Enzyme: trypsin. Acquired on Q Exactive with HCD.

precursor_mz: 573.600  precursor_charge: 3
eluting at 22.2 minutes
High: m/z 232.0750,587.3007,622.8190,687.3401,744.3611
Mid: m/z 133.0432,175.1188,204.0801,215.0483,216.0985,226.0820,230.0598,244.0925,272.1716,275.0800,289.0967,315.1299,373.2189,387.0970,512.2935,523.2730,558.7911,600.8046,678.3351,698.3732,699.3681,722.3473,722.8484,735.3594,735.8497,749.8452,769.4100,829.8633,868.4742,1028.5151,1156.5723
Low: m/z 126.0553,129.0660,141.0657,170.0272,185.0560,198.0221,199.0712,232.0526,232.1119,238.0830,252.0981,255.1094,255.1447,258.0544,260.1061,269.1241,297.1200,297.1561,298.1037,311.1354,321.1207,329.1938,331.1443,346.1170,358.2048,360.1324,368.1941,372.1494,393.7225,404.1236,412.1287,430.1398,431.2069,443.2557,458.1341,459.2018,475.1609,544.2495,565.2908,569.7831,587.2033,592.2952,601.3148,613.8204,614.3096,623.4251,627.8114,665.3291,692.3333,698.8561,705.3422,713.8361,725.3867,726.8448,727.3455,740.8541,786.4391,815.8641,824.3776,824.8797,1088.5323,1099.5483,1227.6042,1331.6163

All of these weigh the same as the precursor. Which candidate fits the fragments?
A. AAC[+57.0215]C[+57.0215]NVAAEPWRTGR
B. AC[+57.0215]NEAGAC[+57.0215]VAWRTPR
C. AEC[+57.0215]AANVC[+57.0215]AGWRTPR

Answer: B, AC[+57.0215]NEAGAC[+57.0215]VAWRTPR. In terms of matched b and y ions, the counts are 2 for A, 17 for B and 5 for C.

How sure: 99%
Explained peaks: 129.0660 AG internal | 133.0432 immonium C(cam) | 175.1188 y1 | 204.0801 a2 | 216.0985 NE-CO internal | 226.0820 NE-H2O internal | 232.0750 b2 | 232.1119 C[+57.0215]V-CO internal | 244.0925 NE internal | 255.1447 y2-NH3 | 260.1061 C[+57.0215]V internal | 272.1716 y2 | 275.0800 C[+57.0215]N internal | 289.0967 GAC[+57.0215] internal | 297.1200 NEA-H2O internal | 315.1299 NEA internal | 331.1443 AC[+57.0215]V internal | 346.1170 b3 | 358.2048 y5²⁺ | 360.1324 AGAC[+57.0215] internal | 372.1494 NEAG internal | 373.2189 y3 | 393.7225 y6²⁺ | 404.1236 C[+57.0215]NE internal | 443.2557 y7²⁺ | 458.1341 b4-NH3 | 475.1609 b4 | 512.2935 y4-NH3 | 523.2730 y8²⁺ | 558.7911 y9²⁺ | 587.3007 y10²⁺ | 613.8204 y11-H2O²⁺ | 614.3096 y11-NH3²⁺ | 622.8190 y11²⁺ | 678.3351 y12-H2O²⁺ | 687.3401 y12²⁺ | 698.3732 y5-NH3 | 735.3594 y13-H2O²⁺ | 735.8497 y13-NH3²⁺ | 744.3611 y13²⁺ | 769.4100 y6-NH3 | 786.4391 y6 | 815.8641 y14-NH3²⁺ | 824.3776 y14²⁺ | 824.8797 y14²⁺ M+1 | 868.4742 y7-NH3 | 1028.5151 y8-NH3 | 1099.5483 y9-NH3 | 1156.5723 y10-NH3 | 1227.6042 y11-NH3